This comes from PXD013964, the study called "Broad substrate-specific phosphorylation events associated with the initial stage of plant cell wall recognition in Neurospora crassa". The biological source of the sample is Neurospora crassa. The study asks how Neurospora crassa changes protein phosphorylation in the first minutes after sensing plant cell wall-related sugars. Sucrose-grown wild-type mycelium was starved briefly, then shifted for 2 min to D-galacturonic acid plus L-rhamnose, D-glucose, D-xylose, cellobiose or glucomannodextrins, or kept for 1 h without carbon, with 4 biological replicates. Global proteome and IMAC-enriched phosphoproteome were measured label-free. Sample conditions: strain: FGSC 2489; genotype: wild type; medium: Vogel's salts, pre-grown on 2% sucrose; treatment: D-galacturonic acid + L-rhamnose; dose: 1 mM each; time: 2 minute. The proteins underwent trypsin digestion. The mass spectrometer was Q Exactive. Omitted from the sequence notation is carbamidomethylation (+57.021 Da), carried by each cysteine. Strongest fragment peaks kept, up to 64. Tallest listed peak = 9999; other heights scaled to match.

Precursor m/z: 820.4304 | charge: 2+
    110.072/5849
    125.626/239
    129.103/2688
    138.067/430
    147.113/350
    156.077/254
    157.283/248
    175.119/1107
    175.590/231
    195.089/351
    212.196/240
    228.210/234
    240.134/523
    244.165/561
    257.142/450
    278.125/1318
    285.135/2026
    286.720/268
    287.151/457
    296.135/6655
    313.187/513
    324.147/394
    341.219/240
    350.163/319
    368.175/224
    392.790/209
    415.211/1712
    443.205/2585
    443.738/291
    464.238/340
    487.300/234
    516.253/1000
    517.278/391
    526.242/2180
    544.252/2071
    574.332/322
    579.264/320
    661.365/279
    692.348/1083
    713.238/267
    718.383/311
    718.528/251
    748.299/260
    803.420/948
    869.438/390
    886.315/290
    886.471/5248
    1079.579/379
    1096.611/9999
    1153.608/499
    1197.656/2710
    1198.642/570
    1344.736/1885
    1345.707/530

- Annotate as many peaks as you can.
  175.119 is y1 | 487.300 is y4 | 574.332 is y5 | 661.365 is y6 | 718.383 is y7 | 886.471 is y9 | 443.738 is y9(2+) | 1096.611 is y11 | 1197.656 is y12 | 1344.736 is y13 | 296.135 is b3 | 443.205 is b4 | 544.252 is b5 | 869.438 is y9-NH3 | 1079.579 is y11-NH3 | 278.125 is b3-H2O | 526.242 is b5-H2O | 415.211 is a4 | 516.253 is a5 | 195.089 is GH internal | 257.142 is HF-CO internal | 285.135 is HF internal | 313.187 is PSK internal | 110.072 is imm H

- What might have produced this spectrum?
  TGHFTPIPAGSSPSKR, 99%

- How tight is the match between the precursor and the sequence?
  Referenced to the computed m/z of 820.4312, the error is -0.9 ppm.